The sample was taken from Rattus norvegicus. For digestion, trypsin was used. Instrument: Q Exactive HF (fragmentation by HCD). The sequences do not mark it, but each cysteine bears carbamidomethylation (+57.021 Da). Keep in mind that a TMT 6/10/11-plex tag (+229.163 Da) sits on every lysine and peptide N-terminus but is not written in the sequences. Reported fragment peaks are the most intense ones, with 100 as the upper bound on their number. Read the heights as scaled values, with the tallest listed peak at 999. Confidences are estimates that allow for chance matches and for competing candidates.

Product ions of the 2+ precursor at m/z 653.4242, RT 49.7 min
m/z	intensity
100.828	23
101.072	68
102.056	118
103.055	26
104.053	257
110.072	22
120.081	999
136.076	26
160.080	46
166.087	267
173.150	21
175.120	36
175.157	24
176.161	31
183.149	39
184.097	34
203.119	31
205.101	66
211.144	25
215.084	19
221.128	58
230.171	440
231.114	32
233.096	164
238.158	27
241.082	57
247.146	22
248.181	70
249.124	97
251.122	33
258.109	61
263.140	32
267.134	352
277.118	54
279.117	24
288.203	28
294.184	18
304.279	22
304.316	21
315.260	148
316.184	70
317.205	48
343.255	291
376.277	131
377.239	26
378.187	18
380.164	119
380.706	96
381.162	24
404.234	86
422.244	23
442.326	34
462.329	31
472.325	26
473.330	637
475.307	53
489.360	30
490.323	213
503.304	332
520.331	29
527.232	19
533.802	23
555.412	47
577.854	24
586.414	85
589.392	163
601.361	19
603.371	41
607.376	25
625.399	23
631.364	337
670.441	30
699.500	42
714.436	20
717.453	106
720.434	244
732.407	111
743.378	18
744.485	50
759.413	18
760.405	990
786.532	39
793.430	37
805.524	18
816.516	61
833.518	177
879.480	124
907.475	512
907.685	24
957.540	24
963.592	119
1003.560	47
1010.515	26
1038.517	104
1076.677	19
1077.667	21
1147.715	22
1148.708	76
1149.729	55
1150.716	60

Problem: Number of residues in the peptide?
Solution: Residue count: 7.

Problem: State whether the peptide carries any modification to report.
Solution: No.

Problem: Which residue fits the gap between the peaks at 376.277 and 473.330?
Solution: Observed 97.053, residue mass 97.053, matched to proline (P).

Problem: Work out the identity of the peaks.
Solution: Imm-F at 120.081 | y2 at 473.330 | whole tag at 230.171 | b1 at 343.255 | Imm-M at 104.053 | b4 at 720.434 | b2 at 490.323 | b5 at 833.518 | b3 at 589.392 | a1 at 315.260 | y1 at 376.277 | y6 at 963.592 | y4 at 717.453 | y3 at 586.414 | y5 at 816.516 | a2 at 462.329 | a5 at 805.524 | internal-FVM at 378.187

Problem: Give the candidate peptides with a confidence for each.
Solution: IFVMIPK [secure, 99%]

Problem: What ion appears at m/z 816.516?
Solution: m/z 816.516 is labelled y5, which refers to the last 5 residues (VMIPK), charge 1+.

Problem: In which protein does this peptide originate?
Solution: RNA-binding protein 45 (Rbm45, Q8CFD1), residues 123 to 129.

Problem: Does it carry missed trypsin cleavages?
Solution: No missed sites.